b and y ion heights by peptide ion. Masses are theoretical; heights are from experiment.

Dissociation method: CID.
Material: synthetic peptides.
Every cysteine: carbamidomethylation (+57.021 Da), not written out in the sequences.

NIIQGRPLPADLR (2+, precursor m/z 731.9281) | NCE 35
288.2030 46 <y2>
571.3198 2 <y5>
618.3646 1 <y11(2+)>
682.3995 3 <b6>
781.4567 6 <y7>
892.5363 2 <b8>
1060.6262 1 <b10>
1175.6531 100 <b11>
1288.7372 2 <b12>

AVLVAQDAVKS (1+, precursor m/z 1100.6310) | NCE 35
383.2653 9 <b4>
404.2504 3 <y4>
454.3024 20 <b5>
519.2773 12 <y5>
582.3610 10 <b6>
647.3359 8 <y6>
697.3879 32 <b7>
718.3730 25 <y7>
768.4250 100 <b8>
817.4414 13 <y8>
867.4935 68 <b9>
930.5255 18 <y9>
995.5884 17 <b10>
1029.5939 1 <y10>

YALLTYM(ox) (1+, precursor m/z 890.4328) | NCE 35
329.1166 41 <y2>
348.1918 19 <b3>
430.1642 87 <y3>
461.2758 13 <b4>
543.2483 59 <y4>
562.3235 54 <b5>
656.3324 72 <y5>
725.3868 100 <b6>
727.3695 2 <y6>

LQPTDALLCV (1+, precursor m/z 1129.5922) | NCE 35
504.2850 3 <y4>
555.2773 2 <b5>
575.3221 3 <y5>
626.3144 7 <b6>
739.3985 28 <b7>
852.4825 57 <b8>
888.4495 100 <y8>
1012.5132 47 <b9>